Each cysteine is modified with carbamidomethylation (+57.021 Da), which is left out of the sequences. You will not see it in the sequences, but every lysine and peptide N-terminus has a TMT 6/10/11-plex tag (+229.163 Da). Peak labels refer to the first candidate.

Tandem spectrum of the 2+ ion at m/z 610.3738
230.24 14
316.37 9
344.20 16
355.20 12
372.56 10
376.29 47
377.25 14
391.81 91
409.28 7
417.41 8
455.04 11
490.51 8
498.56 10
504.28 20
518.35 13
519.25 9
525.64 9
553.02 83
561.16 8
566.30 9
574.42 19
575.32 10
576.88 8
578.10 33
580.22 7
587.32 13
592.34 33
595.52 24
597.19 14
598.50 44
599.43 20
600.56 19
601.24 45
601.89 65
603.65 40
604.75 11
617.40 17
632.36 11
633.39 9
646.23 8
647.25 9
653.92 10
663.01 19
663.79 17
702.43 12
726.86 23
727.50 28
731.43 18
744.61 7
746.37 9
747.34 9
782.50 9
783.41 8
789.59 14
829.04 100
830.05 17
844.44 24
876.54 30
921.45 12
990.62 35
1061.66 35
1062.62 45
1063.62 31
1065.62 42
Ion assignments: 376.29 is y1+, 601.24 is precursor-H2O++, 603.65 is y3+, 876.54 is y6+, 844.44 is b6+, 731.43 is b5+, 617.40 is b4+, 344.20 is b1+, 789.59 is y5+, 377.25 is y1+ isotope, 518.35 is b3+, 702.43 is y4+, 604.75 is y3+ isotope, 316.37 is a1+, 490.51 is a3+
Assignment: NSSVNLK (0.99)
Mods: only the fixed ones
Formula: C47[13C]8H96N12[15N]2O16
Monoisotopic mass: 1218.7338 Da
Share of listed intensity explained: 22%
Cleavages seen: 6 of 6
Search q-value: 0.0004
Protein: Nipped-B-like protein (NIPBL, Q6KC79)
Protein positions: 2224-2230
Order not shown by the fragments: none

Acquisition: The sample comes from Homo sapiens. Sample conditions: fraction: 5. Enzyme: trypsin. The measurements used Orbitrap Fusion Lumos as the mass spectrometer and CID for fragmentation. Fragment masses are of low resolution, good to about 0.5 m/z.